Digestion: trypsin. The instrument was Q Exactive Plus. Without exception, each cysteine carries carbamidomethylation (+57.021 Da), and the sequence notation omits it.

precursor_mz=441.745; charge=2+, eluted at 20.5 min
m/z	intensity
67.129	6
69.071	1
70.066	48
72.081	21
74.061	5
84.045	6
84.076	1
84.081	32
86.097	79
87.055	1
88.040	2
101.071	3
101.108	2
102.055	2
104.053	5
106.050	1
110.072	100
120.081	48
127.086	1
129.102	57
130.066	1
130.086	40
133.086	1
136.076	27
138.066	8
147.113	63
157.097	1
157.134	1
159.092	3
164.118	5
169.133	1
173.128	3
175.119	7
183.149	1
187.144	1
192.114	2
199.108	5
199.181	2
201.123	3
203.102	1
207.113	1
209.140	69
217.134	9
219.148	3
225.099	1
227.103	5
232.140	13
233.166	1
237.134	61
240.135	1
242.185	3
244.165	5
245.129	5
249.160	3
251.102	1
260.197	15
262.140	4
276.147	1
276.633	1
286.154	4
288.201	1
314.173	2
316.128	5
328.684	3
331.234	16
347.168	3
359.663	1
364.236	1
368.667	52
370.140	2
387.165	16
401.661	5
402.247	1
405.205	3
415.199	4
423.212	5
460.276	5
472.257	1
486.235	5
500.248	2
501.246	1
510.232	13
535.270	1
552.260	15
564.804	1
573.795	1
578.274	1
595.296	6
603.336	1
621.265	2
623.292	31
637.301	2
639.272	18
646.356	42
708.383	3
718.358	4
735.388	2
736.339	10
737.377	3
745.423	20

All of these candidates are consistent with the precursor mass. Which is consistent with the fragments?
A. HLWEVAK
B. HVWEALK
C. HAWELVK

It is B, HVWEALK. Match counts for b and y ions: 2 for A, 11 for B and 3 for C.

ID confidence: very strong
Fragment matches:
- 72.081: imm(V)
- 84.045: imm(E-H2O)
- 84.081: imm(K-NH3)
- 86.097: imm(L/I)
- 101.108: imm(K)
- 102.055: imm(E)
- 110.072: imm(H)
- 129.102: y(1)-H2O
- 130.086: y(1)-NH3
- 147.113: y(1)
- 159.092: imm(W)
- 209.140: a(2)
- 237.134: b(2)
- 242.185: y(2)-H2O
- 260.197: y(2)
- 276.633: b(4) 2+
- 286.154: internal VW
- 314.173: internal EAL
- 316.128: internal WE
- 331.234: y(3)
- 387.165: internal WEA
- 405.205: b(3)-H2O
- 415.199: internal VWE
- 423.212: b(3)
- 460.276: y(4)
- 486.235: internal VWEA
- 500.248: internal WEAL
- 552.260: b(4)
- 595.296: a(5)
- 623.292: b(5)
- 646.356: y(5)
- 745.423: y(6)